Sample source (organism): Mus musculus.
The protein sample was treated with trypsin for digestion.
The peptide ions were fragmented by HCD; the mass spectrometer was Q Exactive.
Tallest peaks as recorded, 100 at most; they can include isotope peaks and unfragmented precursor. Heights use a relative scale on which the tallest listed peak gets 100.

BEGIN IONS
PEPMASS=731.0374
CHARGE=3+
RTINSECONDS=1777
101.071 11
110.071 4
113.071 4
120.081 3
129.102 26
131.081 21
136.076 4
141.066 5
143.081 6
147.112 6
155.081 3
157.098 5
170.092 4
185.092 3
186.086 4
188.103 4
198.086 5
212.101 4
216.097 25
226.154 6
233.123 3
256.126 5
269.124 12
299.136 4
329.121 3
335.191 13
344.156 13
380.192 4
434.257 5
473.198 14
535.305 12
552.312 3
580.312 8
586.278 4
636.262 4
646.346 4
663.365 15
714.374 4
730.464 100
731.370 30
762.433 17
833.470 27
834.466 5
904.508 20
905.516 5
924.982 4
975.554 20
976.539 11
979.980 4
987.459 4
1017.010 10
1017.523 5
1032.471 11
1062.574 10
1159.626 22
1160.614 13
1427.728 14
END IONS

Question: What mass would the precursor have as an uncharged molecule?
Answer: 2190.090 Da, from (m/z − 1.00728) × 3.

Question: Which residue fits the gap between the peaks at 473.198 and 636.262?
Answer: gap=163.064; residue=tyrosine (Y); residue mass=163.063

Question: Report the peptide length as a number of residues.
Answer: Residue count: 21.

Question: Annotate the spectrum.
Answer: 147.112 (y1); 335.191 (y3); 434.257 (y4); 535.305 (y5); 663.365 (y6); 762.433 (y7); 833.470 (y8); 904.508 (y9); 975.554 (y10); 1062.574 (y11); 1159.626 (y12); 580.312 (y12²⁺); 1427.728 (y15); 714.374 (y15²⁺); 1017.010 (y20²⁺); 216.097 (b2); 344.156 (b3); 473.198 (b4); 636.262 (b5); 1032.471 (b9); 129.102 (y1-H2O); 979.980 (y19-NH3²⁺); 198.086 (b2-H2O); 131.081 (a1); 188.103 (a2); 143.081 (int(AA)); 155.081 (int(PG)); 157.098 (int(PS-CO)); 185.092 (int(PS)); 186.086 (int(GQ)); 212.101 (int(NP)); 226.154 (int(KP)); 256.126 (int(PSA)); 269.124 (int(PGN)); 299.136 (int(NPS)); 101.071 (imm Q); 136.076 (imm Y); 834.466 (y8 iso1); 905.516 (y9 iso1)

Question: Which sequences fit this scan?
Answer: (+57.02)-TGQEYKPGNPSAAAVQTVSTK (90%)

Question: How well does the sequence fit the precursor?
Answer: Computed m/z 731.0378, giving -0.6 ppm error.

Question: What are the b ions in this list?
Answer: b2, b3, b4, b5 and b9.

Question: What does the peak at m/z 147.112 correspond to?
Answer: What appears at m/z 147.112 is y1, namely the last residue (K), charge 1+.